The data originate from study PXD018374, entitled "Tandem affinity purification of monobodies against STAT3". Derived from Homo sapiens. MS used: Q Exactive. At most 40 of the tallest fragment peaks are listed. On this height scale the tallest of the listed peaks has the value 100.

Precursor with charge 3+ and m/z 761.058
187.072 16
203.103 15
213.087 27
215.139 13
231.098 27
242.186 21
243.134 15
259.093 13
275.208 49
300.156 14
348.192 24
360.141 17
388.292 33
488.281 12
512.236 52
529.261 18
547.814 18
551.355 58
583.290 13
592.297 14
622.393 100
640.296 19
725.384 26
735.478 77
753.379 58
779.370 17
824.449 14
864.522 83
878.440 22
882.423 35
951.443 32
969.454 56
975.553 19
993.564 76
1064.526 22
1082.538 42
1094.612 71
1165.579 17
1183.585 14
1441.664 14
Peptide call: (ac)-TDLEMQIEGLNEELAYLKK selected as M+2 (confidence 0.98)
PTMs: acetylation on the N-terminus; Calculated mass: 2278.1403 Da; Matched intensity: 52%; Cleavages seen: 9 of 18; Taxon: Homo sapiens; Residues whose order the peaks leave open: T1-D2, L3-M5, Q6-N11
Fragment assignments: 187.07 is int. EG; 215.14 is int. LE-CO; 231.10 is a2; 242.19 is int. LK; 243.13 is int. LE; 259.09 is b2; 275.21 is y2; 300.16 is int. IEG; 348.19 is int. LAY; 388.29 is y3; 488.28 is y8-H2O++; 551.36 is y4; 622.39 is y5; 735.48 is y6; 824.45 is y14++; 864.52 is y7; 975.55 is y8-H2O; 993.56 is y8